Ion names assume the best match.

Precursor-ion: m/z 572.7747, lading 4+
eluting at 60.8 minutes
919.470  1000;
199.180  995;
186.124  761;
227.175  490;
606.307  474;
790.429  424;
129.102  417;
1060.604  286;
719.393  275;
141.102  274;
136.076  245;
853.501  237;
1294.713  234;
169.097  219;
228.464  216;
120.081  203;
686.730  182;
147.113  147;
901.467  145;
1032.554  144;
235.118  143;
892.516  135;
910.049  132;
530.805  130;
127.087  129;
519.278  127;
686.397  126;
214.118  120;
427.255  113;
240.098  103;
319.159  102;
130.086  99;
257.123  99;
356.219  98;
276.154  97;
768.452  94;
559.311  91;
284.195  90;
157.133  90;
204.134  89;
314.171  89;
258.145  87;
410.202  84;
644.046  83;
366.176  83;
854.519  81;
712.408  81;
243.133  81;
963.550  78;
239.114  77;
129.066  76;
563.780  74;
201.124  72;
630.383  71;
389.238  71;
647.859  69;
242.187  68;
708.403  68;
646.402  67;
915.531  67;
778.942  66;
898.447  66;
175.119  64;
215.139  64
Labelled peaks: 175.119 -> y1+, 559.311 -> y5+, 898.447 -> y8+, 563.780 -> y10++, 120.081 -> Imm-F, 136.076 -> Imm-Y
Proposed sequence: TGPMGHTYGFIDLDSHAEALR
P(correct): 60%
Observed mass: 2287.070 Da
Further peaks fit a co-eluting peptide: LLEAISSLDGK (2+), giving 147.113 -> y1+, 204.134 -> y2+, 227.175 -> b2+, 319.159 -> y3+, 356.219 -> b3+, 427.255 -> b4+, 519.278 -> y5+, 606.307 -> y6+, 719.393 -> y7+, 790.429 -> y8+, 919.470 -> y9+, 1032.554 -> y10+

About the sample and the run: Organism of origin: Homo sapiens. The sample: strain: HEK-293T; material: nuclear extract; extract: mNeonGreen-Trap immunoprecipitation. The protease used was trypsin. Acquisition details: instrument Orbitrap Exploris 480, fragmentation HCD.